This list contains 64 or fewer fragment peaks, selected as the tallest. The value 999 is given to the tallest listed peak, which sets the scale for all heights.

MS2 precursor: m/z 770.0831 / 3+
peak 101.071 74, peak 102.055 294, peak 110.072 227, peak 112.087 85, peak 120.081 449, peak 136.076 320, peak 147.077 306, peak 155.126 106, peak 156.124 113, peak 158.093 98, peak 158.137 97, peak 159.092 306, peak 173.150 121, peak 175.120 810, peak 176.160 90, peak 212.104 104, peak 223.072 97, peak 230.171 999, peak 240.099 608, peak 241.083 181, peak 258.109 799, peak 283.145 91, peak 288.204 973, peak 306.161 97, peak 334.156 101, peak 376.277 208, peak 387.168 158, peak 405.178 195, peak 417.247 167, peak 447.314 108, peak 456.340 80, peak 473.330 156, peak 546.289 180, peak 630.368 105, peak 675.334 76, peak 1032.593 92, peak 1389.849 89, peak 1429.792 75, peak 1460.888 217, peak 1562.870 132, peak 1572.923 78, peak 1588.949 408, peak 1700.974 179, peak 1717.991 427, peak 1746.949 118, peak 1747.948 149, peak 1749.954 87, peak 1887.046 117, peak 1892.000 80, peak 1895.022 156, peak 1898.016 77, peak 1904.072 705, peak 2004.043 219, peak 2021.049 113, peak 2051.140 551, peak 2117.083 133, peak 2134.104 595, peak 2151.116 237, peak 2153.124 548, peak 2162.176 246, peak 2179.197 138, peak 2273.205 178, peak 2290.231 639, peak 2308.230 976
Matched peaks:
immonium Q: 101.071
a1: 102.055
immonium R-NH3: 112.087
immonium F: 120.081
y1-NH3: 158.093
immonium W: 159.092
y1: 175.120
intact tag: 230.171
b2-H2O: 240.099
b2-NH3: 241.083
b2: 258.109
y2: 288.204
FW-CO internal: 306.161
FW internal: 334.156
b3-H2O: 387.168
b3: 405.178
y3: 417.247
y4: 546.289
y5: 675.334
y6: 1032.593
y7: 1389.849
y8: 1460.888
y9: 1588.949
y10-NH3: 1700.974
y10: 1717.991
y11-NH3: 1887.046
b11: 1892.000
y11: 1904.072
b12: 2021.049
y12: 2051.140
y13-NH3: 2162.176
y13: 2179.197
prec: 2308.230
Peptide: EQFWEQAK(tmt)K(tmt)EEELR
Assignment confidence: almost certain
Mods: a TMT 6/10/11-plex tag on K8 and a TMT 6/10/11-plex tag on K9
Formula: C98[13C]8H164N24[15N]2O31
Cleavages seen: 13 of 13
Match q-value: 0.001
From protein: Drebrin (DBN1, Q16643)
Protein positions: 178-191
Protein's organism: Homo sapiens
Residues whose order the peaks leave open: none

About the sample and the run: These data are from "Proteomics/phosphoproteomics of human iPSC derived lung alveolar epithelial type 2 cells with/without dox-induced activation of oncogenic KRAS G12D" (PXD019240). Taxonomy: Homo sapiens. The sample: strain: iPSC line with NKX2-1 GFP and SFTPC tdTomato reporters; material: iPSC-derived alveolar epithelial type 2 cells; genotype: doxycycline-inducible KRAS G12D in AAVS1; extract: whole proteome; tmt mix: doxycycline vs vehicle. Peptides were produced with trypsin as the protease. Acquisition was done on Q Exactive HF-X. The peak lists were processed by MaxQuant, which moves fragments of known charge to their 1+ m/z.